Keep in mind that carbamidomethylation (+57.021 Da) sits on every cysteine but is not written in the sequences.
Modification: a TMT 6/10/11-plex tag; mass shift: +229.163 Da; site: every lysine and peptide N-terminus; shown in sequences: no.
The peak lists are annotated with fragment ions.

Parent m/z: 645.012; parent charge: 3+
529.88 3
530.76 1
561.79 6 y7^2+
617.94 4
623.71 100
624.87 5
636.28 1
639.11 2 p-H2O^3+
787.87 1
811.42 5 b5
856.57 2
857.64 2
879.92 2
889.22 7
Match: ESHLDKEINSM[+15.9949]R
Confidence in the match: good
Alternative assignments: -
Modifications: oxidation on M11; Chemical formula: C75[13C]8H139N21[15N]2O27S; Calculated monoisotopic mass: 1932.0141 Da; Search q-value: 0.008

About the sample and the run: The specimen is from Paratrimastix pyriformis. Conditions of this sample: material: cells; tmt channels: differential centrifugation subcellular fractions (LOPIT). Digestion: trypsin. Precursors were fragmented using CID; instrument: Orbitrap Fusion. Fragment tolerance: 0.5 m/z.